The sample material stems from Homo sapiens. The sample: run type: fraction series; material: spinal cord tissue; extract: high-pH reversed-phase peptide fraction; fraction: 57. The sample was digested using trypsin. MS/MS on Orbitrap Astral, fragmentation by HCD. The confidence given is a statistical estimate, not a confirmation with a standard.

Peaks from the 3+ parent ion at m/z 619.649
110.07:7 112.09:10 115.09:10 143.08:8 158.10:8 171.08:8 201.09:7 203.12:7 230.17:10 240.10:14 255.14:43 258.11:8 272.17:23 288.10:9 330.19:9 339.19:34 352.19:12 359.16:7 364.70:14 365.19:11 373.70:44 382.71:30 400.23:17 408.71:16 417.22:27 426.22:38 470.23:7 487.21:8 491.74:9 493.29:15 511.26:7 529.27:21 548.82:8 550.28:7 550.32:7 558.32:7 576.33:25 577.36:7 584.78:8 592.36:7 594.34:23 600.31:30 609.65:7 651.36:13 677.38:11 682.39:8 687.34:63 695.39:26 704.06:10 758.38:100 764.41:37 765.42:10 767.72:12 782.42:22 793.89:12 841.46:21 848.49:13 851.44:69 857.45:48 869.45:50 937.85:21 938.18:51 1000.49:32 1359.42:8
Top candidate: [+304.2071]-TSTTSSMVASAEQPR, high
Molecular formula: C69[13C]7H130N20[15N]2O29S
Bonds covered: 12 of 14
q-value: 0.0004
Neutral mass: 1855.925 Da
Order not shown by the fragments: T1-S2, P14-R15
Interpreted peaks:
- immonium R-NH3, 112.09
- internal-AE, 201.09
- internal-EQ-H2O, 240.10
- y2-NH3, 255.14
- internal-EQ, 258.11
- y2, 272.17
- internal-ASAE, 359.16
- y3, 400.23
- b2, 493.29
- y4-H2O, 511.26
- y4, 529.27
- b3-H2O, 576.33
- b3, 594.34
- y5, 600.31
- b4-H2O, 677.38
- y6, 687.34
- b4, 695.39
- y7, 758.38
- b5-H2O, 764.41
- b5, 782.42
- b6-H2O, 851.44
- y8, 857.45
- b6, 869.45
- b7, 1000.49